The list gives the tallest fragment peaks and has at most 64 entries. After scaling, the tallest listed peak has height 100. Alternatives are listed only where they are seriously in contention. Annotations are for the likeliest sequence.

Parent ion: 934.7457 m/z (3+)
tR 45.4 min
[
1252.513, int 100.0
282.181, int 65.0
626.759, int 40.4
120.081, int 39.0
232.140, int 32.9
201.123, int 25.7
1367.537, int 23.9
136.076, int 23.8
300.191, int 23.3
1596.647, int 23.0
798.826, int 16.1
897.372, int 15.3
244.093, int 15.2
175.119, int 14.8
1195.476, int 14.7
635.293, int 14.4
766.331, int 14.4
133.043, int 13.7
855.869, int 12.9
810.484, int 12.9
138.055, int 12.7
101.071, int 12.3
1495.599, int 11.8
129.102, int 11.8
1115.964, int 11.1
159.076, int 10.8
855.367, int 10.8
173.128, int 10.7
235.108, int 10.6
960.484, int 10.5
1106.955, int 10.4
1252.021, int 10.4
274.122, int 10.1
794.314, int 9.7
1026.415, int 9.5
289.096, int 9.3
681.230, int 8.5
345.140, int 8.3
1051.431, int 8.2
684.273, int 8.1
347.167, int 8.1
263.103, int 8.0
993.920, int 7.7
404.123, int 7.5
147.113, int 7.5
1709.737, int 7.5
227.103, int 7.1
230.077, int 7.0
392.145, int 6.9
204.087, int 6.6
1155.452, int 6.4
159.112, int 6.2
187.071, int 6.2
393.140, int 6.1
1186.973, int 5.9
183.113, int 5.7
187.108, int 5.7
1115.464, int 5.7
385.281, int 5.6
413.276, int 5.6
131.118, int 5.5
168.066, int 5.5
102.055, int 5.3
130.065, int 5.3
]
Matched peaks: 1252.51 y10; 282.18 b3-H2O; 626.76 y10^2; 232.14 y2; 201.12 b2; 1367.54 y11; 136.08 imm. Y; 300.19 b3; 1596.65 y13; 798.83 y13^2; 897.37 y7; 244.09 internal QD; 175.12 y1; 1195.48 y19^2; 635.29 y5; 766.33 y6; 133.04 imm. C(cam); 855.87 y14^2 isotope; 101.07 imm. Q; 1495.60 y12; 1115.96 y18^2 isotope; 855.37 y14^2; 173.13 a2; 1106.96 y18-NH3^2; 1252.02 y20^2; 274.12 internal LC(cam); 1026.42 y8; 289.10 internal C(cam)Q; 345.14 internal TQD; 1051.43 y17^2; 684.27 y11^2; 347.17 y3; 993.92 y16^2; 404.12 internal C(cam)QD; 1709.74 y14; 227.10 internal PE; 230.08 internal DN; 1155.45 y9; 159.11 internal SV-CO; 393.14 internal DNY; 1186.97 y19-NH3^2; 183.11 b2-H2O; 187.11 internal SV; 1115.46 y18^2; 385.28 a4; 413.28 b4; 102.06 imm. E
Best candidate: LSVLC(cam)QDNYLTQDPEEMMC(cam)KDGR, very high, 99%
Modifications: carbamidomethylation on C5 and carbamidomethylation on C19
Formula: C114H184N32O42S4
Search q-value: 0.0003
Organism: Mus musculus
Residues whose order the peaks leave open: L1-S2, N8-Y9, C19-K20

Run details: This sample is of Mus musculus origin. Proteins from plasma digested with trypsin, peptides fractionated offline (Dionex Ultimate 3000), separated by Easy-nLC 1200 and measured on Orbitrap Exploris 480 or Q Exactive HF; DDA library runs, DIA for samples. Conditions of this sample: material: blood plasma. The proteins were cleaved with trypsin. Fragmentation: HCD.